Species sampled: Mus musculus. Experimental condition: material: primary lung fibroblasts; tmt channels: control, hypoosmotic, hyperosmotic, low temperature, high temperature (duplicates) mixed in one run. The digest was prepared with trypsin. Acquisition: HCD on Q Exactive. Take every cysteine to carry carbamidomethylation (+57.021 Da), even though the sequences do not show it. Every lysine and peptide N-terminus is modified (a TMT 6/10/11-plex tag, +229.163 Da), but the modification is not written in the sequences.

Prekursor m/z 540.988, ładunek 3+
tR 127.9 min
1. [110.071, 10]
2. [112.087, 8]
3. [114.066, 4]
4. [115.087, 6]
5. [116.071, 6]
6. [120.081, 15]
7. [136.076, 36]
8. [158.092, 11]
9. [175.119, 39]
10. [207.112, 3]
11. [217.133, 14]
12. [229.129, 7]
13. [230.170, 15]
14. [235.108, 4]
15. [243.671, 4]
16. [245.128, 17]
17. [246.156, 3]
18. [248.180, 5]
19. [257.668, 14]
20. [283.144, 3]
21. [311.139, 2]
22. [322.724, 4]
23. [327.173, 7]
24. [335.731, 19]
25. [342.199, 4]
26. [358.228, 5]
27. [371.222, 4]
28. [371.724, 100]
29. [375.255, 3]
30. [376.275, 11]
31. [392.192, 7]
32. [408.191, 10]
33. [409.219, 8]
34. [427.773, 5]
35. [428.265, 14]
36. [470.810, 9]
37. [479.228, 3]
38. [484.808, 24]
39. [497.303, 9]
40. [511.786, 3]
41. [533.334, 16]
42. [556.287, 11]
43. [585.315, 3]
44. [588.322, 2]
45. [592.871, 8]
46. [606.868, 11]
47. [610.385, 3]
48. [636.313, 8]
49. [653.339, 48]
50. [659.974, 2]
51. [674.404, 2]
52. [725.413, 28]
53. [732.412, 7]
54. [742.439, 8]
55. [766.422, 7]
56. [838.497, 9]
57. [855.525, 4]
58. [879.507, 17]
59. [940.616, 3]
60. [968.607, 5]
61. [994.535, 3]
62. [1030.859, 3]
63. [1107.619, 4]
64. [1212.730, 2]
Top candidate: QRLDLLPFYAR
Probability correct: 99%
PTMs: only the fixed ones
Formula: C73[13C]4H122N19[15N]O18
Calculated monoisotopic mass: 1619.9351 Da
Share of listed intensity explained: 83%
Bonds covered: 10 of 10
From protein: Regulator of nonsense transcripts 2 (Upf2, A2AT37)
Residues: 612-622
Species: Mus musculus
Neutral mass: 1619.942 Da
Residues the ladder does not order: none
Peak annotations: 112.087 Imm-R-17 | 120.081 Imm-F | 136.076 Imm-Y | 158.092 y1-17 | 175.119 y1 | 207.112 internal YA-28 | 217.133 internal PF-28 | 229.129 y2-17 | 230.170 whole tag | 235.108 internal YA | 245.128 internal PF | 246.156 y2 | 257.668 b2^2 | 283.144 internal FY-28 | 311.139 internal FY | 327.173 y5^2 | 342.199 internal LDL | 358.228 b1 | 371.724 b4^2 | 392.192 y3-17 | 408.191 internal PFY | 409.219 y3 | 428.265 b5^2 | 479.228 internal PFYA | 484.808 b6^2 | 497.303 b2-17 | 533.334 b7^2 | 556.287 y4 | 606.868 b8^2 | 610.385 b3-17 | 636.313 y5-17 | 653.339 y5 | 725.413 b4-17 | 742.439 b4 | 766.422 y6 | 838.497 b5-17 | 855.525 b5 | 879.507 y7 | 940.616 a6 | 968.607 b6 | 994.535 y8 | 1107.619 y9 | 1212.730 b8